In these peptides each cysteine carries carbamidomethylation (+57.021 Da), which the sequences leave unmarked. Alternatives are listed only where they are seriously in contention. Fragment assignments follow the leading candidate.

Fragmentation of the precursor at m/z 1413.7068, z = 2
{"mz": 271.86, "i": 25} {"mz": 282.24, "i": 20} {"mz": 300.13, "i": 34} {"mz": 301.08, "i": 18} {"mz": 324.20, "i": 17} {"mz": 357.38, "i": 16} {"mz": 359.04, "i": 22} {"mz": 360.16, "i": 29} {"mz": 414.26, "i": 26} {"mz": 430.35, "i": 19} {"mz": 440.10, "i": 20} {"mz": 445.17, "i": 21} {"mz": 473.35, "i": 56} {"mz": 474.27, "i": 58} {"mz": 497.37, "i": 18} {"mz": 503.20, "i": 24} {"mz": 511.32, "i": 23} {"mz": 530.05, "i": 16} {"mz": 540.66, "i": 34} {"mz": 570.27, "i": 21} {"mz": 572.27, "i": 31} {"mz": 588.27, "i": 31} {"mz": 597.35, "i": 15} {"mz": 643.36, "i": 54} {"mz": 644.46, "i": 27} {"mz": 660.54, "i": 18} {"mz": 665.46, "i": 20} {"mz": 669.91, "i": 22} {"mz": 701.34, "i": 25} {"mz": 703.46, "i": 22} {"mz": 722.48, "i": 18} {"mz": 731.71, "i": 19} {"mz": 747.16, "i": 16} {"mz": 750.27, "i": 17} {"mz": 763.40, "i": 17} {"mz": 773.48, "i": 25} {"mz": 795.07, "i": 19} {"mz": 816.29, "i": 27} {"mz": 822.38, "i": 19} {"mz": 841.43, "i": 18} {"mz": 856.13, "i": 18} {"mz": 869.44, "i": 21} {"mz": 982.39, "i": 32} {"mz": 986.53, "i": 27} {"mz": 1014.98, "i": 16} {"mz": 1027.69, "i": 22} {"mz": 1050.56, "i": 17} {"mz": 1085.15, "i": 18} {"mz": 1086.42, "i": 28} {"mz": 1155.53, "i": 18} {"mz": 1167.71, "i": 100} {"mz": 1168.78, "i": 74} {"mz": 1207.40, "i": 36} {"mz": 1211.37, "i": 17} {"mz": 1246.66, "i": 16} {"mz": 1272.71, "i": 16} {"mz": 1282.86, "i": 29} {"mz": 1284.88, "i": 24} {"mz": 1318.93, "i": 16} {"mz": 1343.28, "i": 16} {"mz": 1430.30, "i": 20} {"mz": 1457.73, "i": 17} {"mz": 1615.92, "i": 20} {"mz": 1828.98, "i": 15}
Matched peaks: {"y3": 357.38, "y5": 572.27, "y6": 643.36, "y11": 1167.71, "y12": 1282.86, "y19++": 1027.69, "y20++": 1085.15, "y22++": 1207.40, "b3": 300.13, "b4": 414.26, "b5": 511.32, "b7": 773.48, "b3-H2O": 282.24, "b8-NH3": 869.44, "b9-NH3": 982.39, "y6 isotope": 644.46, "y11 isotope": 1168.78}
Top candidate: [Acetyl]-ASVNPFDLLDDDAEDPSQIVASKPLK 0.90
Modified residues: acetylation on the N-terminus
Calculated monoisotopic mass: 2825.3971 Da
Precursor error: +0.7 ppm
Bonds covered: 10 of 25
Observed mass: 2825.399 Da
Stretches of unproven order: A1-V3, L8-E14, P16-V20, S22-K23, P24-K26

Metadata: The sample is from Arabidopsis thaliana. Experimental condition: treatment: CLE45 peptide; material: roots; dose: 20 nM; time: 3 h treatment; extract: anti-GFP immunoprecipitate, gel lane 15-250 kDa. The digesting enzyme was trypsin. Data acquired on Orbitrap Fusion. Fragment tolerance: 0.5 m/z.